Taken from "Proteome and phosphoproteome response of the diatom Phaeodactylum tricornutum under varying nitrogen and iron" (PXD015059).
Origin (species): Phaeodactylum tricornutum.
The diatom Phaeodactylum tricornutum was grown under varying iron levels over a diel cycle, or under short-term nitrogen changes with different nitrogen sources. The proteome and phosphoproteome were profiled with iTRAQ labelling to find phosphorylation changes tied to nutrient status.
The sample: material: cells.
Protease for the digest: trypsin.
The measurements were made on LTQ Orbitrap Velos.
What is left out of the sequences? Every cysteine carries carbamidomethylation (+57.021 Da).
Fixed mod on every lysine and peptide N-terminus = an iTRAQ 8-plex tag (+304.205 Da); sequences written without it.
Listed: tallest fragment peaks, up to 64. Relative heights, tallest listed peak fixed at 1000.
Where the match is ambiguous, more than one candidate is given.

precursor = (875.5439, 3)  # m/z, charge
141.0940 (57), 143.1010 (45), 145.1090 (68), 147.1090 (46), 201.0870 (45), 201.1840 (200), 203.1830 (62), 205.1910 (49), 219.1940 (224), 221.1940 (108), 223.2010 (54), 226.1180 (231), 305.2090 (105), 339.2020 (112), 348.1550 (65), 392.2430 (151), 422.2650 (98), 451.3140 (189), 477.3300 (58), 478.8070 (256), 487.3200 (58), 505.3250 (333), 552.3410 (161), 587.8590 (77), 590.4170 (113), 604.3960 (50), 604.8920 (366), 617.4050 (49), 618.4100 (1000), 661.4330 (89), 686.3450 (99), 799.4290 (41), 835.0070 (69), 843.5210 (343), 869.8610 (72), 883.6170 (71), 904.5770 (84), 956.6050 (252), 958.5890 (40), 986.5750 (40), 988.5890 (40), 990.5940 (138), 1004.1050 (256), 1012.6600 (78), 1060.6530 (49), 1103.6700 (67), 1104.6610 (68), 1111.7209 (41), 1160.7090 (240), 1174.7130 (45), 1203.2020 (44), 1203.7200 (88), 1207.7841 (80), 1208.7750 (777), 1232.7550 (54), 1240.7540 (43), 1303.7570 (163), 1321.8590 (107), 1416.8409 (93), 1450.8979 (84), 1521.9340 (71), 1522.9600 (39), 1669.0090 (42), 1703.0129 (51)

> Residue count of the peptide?
Residues: 15.

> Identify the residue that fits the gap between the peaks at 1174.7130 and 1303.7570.
The spacing of 129.0440 matches glutamine (Q) with deamidation, whose residue mass is 129.0426.

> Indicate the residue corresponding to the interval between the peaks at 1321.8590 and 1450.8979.
Observed difference: 129.0389. Matching residue: glutamine (Q) with deamidation. Residue mass: 129.0426.

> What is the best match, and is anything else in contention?
SLLPQIFAQ[Deamidated]LPVEKK
How sure: 99%
Next best: nothing close

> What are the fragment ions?
201.0870 (int(AQ[Deamidated])); 226.1180 (int(PQ)); 305.2090 (tag ion); 339.2020 (int(LPQ)); 348.1550 (int(FAQ[Deamidated])); 392.2430 (b1+); 451.3140 (y1+); 477.3300 (a2+); 487.3200 (b2-H2O+); 505.3250 (b2+); 590.4170 (a3+); 604.8920 (y5++); 618.4100 (b3+); 661.4330 (y6++); 686.3450 (int(PQIFAQ[Deamidated])); 835.0070 (y9++); 843.5210 (b5+); 869.8610 (prec-NH3+++); 883.6170 (y2+); 956.6050 (b6+); 1004.1050 (y12++); 1012.6600 (y3+); 1060.6530 (y13++); 1103.6700 (b7+); 1111.7209 (y4+); 1174.7130 (b8+); 1208.7750 (y5+); 1303.7570 (b9+); 1321.8590 (y6+); 1416.8409 (b10+); 1450.8979 (y7+); 1521.9340 (y8+); 1669.0090 (y9+)

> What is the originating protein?
ABC transporter domain-containing protein (PHATRDRAFT_27838, B7G0T6), residues 112 to 126.

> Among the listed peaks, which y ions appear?
y1, y2, y3, y4, y5, y6, y7, y8, y9, y12 and y13.

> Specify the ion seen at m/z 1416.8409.
The ion at m/z 1416.8409 is b10+, corresponding to the first 10 residues (SLLPQIFAQL), charge 1+.